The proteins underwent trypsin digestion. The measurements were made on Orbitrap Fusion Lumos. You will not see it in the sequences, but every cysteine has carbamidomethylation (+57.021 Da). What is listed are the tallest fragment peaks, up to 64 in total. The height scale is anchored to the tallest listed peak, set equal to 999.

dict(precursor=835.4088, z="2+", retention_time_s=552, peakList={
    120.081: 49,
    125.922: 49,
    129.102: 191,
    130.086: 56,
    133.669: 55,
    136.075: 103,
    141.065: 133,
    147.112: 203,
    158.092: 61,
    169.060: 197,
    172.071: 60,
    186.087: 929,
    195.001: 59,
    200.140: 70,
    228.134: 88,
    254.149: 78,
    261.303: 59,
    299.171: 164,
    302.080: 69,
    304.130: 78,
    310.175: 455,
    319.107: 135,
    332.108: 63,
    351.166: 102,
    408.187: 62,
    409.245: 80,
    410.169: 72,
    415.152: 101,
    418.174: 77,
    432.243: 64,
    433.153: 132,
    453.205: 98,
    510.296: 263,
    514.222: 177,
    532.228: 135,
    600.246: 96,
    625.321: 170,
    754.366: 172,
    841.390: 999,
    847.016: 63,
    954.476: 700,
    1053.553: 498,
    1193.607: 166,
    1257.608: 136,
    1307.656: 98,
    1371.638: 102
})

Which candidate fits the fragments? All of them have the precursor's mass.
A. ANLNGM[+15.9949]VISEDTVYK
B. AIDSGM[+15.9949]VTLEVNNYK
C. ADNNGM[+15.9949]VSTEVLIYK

ANLNGM[+15.9949]VISEDTVYK, option A. How many b and y ions does each candidate match? 13 for A, 2 for B and 3 for C.

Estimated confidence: near certain, 99%
Peak annotations:
| m/z | ion |
|---|---|
| 147.112 | y1 |
| 310.175 | y2 |
| 409.245 | y3 |
| 510.296 | y4 |
| 625.321 | y5 |
| 754.366 | y6 |
| 841.390 | y7 |
| 954.476 | y8 |
| 1053.553 | y9 |
| 1257.608 | y11 |
| 1371.638 | y12 |
| 186.087 | b2 |
| 299.171 | b3 |
| 129.102 | y1-H2O |
| 130.086 | y1-NH3 |
| 1193.607 | y11-CH4SO |
| 169.060 | b2-NH3 |
| 453.205 | b5-NH3 |
| 600.246 | b6-NH3 |
| 158.092 | a2 |
| 172.071 | internal NG |
| 200.140 | internal NL-CO |
| 228.134 | internal NL |
| 304.130 | internal GM[+15.9949]V |
| 319.107 | internal NGM[+15.9949] |
| 332.108 | internal SED |
| 418.174 | internal NGM[+15.9949]V |
| 433.153 | internal SEDT |
| 136.075 | immonium Y |